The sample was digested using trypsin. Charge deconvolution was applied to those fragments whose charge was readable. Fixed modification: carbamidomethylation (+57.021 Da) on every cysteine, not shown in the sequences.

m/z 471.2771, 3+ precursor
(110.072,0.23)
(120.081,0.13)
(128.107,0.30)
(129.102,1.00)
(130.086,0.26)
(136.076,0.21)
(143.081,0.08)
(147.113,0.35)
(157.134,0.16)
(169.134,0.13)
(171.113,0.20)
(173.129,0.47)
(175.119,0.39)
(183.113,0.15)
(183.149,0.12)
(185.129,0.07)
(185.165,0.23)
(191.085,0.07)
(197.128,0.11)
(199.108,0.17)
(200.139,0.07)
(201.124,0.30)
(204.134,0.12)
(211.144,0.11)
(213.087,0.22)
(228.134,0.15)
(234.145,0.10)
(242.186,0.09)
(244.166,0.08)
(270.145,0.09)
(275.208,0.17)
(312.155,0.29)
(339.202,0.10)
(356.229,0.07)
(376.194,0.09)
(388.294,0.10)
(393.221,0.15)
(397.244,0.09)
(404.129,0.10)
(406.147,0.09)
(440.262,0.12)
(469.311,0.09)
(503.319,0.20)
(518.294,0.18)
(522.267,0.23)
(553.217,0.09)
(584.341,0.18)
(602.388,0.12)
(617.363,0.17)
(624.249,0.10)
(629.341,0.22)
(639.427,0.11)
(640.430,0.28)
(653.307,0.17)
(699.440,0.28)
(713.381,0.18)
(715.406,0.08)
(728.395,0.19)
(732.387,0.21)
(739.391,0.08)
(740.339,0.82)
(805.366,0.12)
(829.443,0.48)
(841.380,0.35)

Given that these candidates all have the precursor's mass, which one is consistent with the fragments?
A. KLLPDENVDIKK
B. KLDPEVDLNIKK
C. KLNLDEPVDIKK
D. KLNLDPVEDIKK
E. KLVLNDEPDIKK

Select C (KLNLDEPVDIKK). Tally of matched b and y ions: 6 for A, 4 for B, 11 for C, 8 for D and 5 for E.

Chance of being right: 99%
Fragment annotation:
y1-H2O: 129.102
y1: 147.113
y6: 699.440
y1-NH3: 130.086
y4: 503.319
b6: 713.381
b5: 584.341
y2: 275.208
y5: 602.388
y3: 388.294
b3-NH3: 339.202
b2: 242.186
b4: 469.311
b3: 356.229